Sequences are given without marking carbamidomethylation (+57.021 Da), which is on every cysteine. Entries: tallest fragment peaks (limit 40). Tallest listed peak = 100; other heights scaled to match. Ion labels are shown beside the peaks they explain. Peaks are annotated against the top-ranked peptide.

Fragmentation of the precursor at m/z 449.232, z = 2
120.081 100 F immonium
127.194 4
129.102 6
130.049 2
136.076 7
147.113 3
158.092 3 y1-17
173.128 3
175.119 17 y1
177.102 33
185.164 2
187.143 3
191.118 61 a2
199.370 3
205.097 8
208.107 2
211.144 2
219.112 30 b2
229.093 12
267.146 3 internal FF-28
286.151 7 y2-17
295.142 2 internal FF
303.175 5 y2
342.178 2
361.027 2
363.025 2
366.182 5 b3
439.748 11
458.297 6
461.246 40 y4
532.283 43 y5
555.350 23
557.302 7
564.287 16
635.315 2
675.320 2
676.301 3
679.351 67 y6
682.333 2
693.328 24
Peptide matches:
#1 AFFAGTQR | high
Modifications: none
Elemental formula: C41H60N12O11
Calculated mass: 896.4505 Da
Protein match: Glucosidase II subunit alpha (GANAB, A0A2B4RS33)
Measured neutral mass: 896.449 Da

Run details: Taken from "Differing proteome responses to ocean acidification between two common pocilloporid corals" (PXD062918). Species: Stylophora pistillata. Conditions of this sample: material: whole body tissue; treatment: seawater pCO2 ~480 ppm (control); time: 62 days; medium: seawater at 28 C; method: Q Exactive HF, label-free. Protein cleavage by trypsin. Ion dissociation was performed by HCD.